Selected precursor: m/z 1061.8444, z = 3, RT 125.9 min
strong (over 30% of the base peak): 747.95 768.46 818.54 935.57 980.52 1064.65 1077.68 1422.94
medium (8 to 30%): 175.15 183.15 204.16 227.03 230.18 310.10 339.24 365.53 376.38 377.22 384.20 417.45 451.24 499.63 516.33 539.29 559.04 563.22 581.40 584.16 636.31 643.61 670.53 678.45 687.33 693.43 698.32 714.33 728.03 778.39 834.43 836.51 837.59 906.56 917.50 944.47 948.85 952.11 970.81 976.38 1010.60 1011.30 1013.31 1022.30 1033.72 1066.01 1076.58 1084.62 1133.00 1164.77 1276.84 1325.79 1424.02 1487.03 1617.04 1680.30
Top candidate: (tmt)-YLGDASVEPDPLQM(ox)PTFPPDYGFPER (confidence 99%)
Modified residues: a TMT 6/10/11-plex tag on the N-terminus and oxidation on M14
Molecular formula: C143[13C]4H212N31[15N]O45S
Calculated mass: 3182.5110 Da
Cleavages seen: 12 of 25
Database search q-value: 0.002
Identified fragments:
  1064.65 b8
  1422.94 y12
  768.46 y6
  1077.68 y9
  935.57 b7
  980.52 y8
  818.54 b6-H2O
  678.45 b4
  539.29 y9^2
  1276.84 b10
  917.50 b7-H2O
  175.15 y1
  836.51 b6
  1424.02 y12 iso1
  581.40 b9^2
  1325.79 y11

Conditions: The sample is from Homo sapiens. Protease used: trypsin. Acquired on Orbitrap Fusion with HCD. Low-resolution MS/MS; allow 0.5 m/z on fragment masses.